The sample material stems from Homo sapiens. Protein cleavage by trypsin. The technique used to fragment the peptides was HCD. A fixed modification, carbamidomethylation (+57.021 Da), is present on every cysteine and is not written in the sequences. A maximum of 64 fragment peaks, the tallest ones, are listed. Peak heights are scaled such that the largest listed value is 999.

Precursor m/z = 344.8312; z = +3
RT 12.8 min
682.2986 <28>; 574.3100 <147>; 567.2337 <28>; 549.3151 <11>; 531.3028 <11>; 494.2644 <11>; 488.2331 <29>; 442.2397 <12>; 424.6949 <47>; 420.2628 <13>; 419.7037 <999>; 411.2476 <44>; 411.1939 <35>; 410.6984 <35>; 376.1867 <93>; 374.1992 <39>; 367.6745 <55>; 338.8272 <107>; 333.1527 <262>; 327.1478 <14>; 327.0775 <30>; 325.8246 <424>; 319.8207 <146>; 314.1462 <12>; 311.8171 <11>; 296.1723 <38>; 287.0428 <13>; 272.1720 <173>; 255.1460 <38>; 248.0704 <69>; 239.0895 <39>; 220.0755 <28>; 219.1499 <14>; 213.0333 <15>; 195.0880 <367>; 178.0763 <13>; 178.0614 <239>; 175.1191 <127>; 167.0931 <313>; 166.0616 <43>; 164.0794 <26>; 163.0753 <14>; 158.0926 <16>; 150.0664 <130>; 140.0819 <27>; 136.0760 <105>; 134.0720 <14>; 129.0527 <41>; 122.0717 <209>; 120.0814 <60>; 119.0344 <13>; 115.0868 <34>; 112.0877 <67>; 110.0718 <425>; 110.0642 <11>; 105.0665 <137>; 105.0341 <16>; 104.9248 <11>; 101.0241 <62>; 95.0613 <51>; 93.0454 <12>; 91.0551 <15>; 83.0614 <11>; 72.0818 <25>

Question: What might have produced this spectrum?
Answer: GHSCYRPR
Estimated probability: 99%

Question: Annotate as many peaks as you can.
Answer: 175.1191 is y(1); 272.1720 is y(2); 296.1723 is y(4)(2+); 376.1867 is y(5)(2+); 419.7037 is y(6)(2+); 488.2331 is y(7)(2+); 325.8246 is y(7)(3+); 195.0880 is b(2); 158.0926 is y(1)-NH3; 255.1460 is y(2)-NH3; 411.2476 is y(3)-NH3; 574.3100 is y(4)-NH3; 367.6745 is y(5)-NH3(2+); 410.6984 is y(6)-H2O(2+); 411.1939 is y(6)-NH3(2+); 167.0931 is a(2); 338.8272 is prec-H2O(3+); 220.0755 is int(SC-CO); 248.0704 is int(SC); 567.2337 is int(SCYR); 110.0718 is imm(H); 112.0877 is imm(R-NH3); 136.0760 is imm(Y)